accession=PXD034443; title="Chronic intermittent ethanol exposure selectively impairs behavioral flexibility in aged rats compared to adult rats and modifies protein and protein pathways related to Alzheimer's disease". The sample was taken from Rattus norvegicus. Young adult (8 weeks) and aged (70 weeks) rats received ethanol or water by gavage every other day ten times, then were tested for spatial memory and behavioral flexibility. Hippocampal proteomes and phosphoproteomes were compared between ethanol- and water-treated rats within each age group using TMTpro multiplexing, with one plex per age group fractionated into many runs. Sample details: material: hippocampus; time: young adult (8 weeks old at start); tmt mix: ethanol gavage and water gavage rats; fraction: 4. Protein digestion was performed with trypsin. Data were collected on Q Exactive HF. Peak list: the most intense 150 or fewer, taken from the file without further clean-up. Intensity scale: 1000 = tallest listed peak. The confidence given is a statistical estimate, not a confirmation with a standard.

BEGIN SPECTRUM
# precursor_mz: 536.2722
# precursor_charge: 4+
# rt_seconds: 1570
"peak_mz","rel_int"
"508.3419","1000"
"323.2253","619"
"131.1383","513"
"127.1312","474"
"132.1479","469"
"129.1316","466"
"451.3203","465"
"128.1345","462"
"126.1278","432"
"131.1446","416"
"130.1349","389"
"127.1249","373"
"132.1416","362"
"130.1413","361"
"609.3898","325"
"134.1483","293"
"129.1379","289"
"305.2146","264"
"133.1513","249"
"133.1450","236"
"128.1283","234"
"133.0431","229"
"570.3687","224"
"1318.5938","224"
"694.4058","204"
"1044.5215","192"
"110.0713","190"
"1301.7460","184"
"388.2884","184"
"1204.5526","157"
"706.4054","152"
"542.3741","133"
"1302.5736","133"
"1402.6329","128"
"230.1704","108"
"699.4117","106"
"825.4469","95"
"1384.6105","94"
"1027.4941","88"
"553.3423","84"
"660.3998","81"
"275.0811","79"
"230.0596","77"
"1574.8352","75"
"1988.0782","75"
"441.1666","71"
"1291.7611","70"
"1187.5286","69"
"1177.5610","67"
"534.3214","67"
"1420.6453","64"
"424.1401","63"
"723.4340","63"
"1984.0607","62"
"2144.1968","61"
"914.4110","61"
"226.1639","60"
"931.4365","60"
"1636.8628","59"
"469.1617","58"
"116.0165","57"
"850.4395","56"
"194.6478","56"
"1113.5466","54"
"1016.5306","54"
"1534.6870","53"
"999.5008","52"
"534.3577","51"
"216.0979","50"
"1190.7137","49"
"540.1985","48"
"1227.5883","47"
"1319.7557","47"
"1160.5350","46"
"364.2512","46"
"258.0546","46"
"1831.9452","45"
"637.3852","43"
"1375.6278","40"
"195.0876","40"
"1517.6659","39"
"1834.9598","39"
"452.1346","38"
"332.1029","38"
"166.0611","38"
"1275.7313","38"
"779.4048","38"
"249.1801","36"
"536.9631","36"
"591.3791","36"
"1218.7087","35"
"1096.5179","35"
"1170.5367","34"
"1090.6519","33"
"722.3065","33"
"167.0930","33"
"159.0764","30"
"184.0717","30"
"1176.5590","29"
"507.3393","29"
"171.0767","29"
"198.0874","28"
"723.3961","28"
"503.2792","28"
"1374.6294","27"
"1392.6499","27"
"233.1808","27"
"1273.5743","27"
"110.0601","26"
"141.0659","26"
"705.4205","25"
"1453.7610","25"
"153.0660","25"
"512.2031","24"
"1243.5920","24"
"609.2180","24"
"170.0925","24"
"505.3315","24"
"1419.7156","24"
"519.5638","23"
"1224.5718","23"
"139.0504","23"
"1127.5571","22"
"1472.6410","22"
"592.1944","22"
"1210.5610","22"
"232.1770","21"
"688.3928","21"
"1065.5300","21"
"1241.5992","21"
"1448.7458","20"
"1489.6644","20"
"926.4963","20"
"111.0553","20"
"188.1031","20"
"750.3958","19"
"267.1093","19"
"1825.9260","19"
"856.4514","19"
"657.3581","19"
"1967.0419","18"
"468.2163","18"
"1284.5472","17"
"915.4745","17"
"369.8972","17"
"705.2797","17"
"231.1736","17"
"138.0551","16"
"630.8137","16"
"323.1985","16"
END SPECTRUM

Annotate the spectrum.
H immonium 110.0713; tag reporter 126.1278; tag reporter 127.1249; tag reporter 127.1312; tag reporter 128.1283; tag reporter 128.1345; tag reporter 129.1316; tag reporter 129.1379; tag reporter 130.1349; tag reporter 130.1413; tag reporter 131.1383; tag reporter 131.1446; tag reporter 132.1416; tag reporter 132.1479; C(cam) immonium 133.0431; tag reporter 133.1450; tag reporter 133.1513; tag reporter 134.1483; y1^2 226.1639; cleaved tag 305.2146; y1 451.3203; y2 508.3419; y3-18 591.3791; y3 609.3898; y4-18 705.4205; y4-17 706.4054; y4 723.4340; b6-17 914.4110; b6 931.4365; a7 1016.5306; b7-17 1027.4941; b7 1044.5215; a8 1176.5590; b8-17 1187.5286; b8 1204.5526; b9 1318.5938

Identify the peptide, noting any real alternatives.
[+304.2071]-C[+57.0215]NGHASLC[+57.0215]NTNTGK[+304.2071] - very strong

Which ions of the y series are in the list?
y1, y2, y3 and y4.

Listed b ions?
b6, b7, b8 and b9.